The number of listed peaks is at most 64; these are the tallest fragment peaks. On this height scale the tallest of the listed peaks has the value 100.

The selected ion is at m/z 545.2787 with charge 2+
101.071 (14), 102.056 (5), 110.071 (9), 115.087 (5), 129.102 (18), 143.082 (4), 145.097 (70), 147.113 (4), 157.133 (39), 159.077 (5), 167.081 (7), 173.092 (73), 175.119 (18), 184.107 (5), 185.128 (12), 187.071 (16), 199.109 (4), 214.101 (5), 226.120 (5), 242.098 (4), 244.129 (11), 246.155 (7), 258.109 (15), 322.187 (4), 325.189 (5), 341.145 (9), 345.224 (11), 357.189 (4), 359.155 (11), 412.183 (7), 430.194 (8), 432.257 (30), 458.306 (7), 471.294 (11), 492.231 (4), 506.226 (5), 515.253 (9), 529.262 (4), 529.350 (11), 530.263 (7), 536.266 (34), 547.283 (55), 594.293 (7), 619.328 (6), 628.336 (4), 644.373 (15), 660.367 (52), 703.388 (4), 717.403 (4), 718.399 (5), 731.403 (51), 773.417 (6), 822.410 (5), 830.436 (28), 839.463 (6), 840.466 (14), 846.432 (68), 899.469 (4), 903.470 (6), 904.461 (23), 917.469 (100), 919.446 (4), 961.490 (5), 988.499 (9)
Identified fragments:
175.119	y1 +R
345.224	y3 +AV
432.257	y4 +S
547.283	y5 +D
660.367	y6 +I
731.403	y7 +A
846.432	y8 +D
917.469	y9 +A
988.499	y10 +A
173.092	b2 +TA
244.129	b3 +A
359.155	b4 +D
430.194	b5 +A
226.120	b3-H2O
341.145	b4-H2O
412.183	b5-H2O
145.097	a2
115.087	int(AA-CO)
143.082	int(AA)
157.133	int(AI-CO)
159.077	int(SA)
185.128	int(AI)
187.071	int(AD)
258.109	int(AAD)
Proposed peptide: TAADAIDSAVR (near certain)
Bonds covered: 9 of 10
Protein match: 3-isopropylmalate dehydrogenase (leuB, B2UQ84)
Protein positions: 324-334
Measured neutral mass: 1088.543 Da
Order not fixed by the main ion series: A9-V10

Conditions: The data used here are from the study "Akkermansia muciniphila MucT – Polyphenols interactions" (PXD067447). The sample was sourced from Akkermansia muciniphila ATCC BAA-835. Sample details: strain: MucT (ATCC BAA-835); material: cells; medium: basal medium; treatment: vehicle control; time: 12 h. The digest was prepared with trypsin. The mass spectrometer used was Orbitrap Exploris 480, with HCD as the fragmentation method.